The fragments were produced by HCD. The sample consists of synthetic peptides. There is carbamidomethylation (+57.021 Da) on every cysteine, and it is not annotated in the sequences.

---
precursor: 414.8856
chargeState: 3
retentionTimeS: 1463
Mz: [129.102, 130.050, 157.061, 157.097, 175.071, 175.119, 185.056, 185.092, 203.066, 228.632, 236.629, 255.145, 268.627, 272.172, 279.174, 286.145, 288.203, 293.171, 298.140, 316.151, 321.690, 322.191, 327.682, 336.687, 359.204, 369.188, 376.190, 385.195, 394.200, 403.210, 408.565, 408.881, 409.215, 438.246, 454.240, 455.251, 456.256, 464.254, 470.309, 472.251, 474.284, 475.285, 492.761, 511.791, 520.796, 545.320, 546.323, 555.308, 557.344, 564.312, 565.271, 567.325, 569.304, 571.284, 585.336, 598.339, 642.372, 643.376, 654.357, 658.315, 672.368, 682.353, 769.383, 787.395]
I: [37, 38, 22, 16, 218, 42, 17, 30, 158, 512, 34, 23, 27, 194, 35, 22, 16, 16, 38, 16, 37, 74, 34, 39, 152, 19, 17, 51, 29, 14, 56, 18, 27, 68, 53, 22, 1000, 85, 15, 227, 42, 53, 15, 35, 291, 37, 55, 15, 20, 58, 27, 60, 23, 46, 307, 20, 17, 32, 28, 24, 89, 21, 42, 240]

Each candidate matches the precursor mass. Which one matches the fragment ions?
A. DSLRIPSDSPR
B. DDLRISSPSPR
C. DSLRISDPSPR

It is C, DSLRISDPSPR. The b and y ion matches total 13 for A, 8 for B and 21 for C.

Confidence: firm, 99%
Peak annotations: {"y4": 456.26, "y4^2": 228.63, "b5": 585.34, "y9^2": 520.80, "b7": 787.40, "b4": 472.25, "a2": 175.07, "y2": 272.17, "b2": 203.07, "y3": 359.20, "b6": 672.37, "y8^2": 464.25, "y4-18": 438.25, "b5-18": 567.33, "y10^2": 564.31, "b4-18": 454.24, "b7-18^2": 385.20, "y5": 571.28, "y1": 175.12, "b7-18": 769.38, "b6^2": 336.69, "b3-18": 298.14, "y9-18^2": 511.79, "b6-18^2": 327.68, "b4^2": 236.63, "internal PS": 185.09, "b7^2": 394.20, "b6-18": 654.36, "prec-17^3": 409.22, "y6": 658.32, "y2-17": 255.15, "y5^2": 286.15, "y8-18^2": 455.25, "a5": 557.34, "prec-18^3": 408.88, "b2-18": 185.06, "b3": 316.15, "internal PS-28": 157.10, "b5^2": 293.17, "internal SLRI": 470.31, "y10-18^2": 555.31}